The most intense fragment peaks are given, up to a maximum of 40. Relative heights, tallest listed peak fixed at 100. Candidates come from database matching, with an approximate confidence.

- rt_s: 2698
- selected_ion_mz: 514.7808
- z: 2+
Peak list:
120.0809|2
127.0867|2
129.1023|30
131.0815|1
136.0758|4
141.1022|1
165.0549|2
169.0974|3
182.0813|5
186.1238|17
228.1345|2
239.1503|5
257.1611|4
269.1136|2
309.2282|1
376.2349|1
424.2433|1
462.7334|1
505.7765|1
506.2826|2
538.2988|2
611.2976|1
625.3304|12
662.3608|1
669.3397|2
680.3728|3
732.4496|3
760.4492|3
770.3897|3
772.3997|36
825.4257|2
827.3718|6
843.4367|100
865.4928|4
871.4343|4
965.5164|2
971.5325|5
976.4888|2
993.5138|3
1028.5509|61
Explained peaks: y_1 +Y (182.0813); y_2 +S (269.1136); y_4 +LR (538.2988); y_5 +S (625.3304); y_6 +F (772.3997); y_7 +A (843.4367); y_8 +K (971.5325); b_2 +GK (186.1238); b_3 +A (257.1611); b_7 (760.4492); b_8^2+ +S (424.2433); y_7-18 (825.4257); b_2-17 (169.0974); b_3-18 (239.1503); a_7 (732.4496); prec-18^2+ (505.7765); prec (1028.5509); immonium F (120.0809); immonium Y (136.0758)
Peptide: GKAFSLRSY
Probability correct: 0.60
Alternatives: GKAFSRISY [0.30]
Neutral mass: 1027.547 Da

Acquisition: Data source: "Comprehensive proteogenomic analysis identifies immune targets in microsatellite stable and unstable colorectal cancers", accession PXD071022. The analysed material came from Homo sapiens. Sample conditions: material: primary tumor tissue (colon); clinical group: colorectal adenocarcinoma; extract: HLA class I peptides (W6/32 immunoprecipitation). Enzyme: none (no digestion step). The instrument in this experiment was Orbitrap Ascend.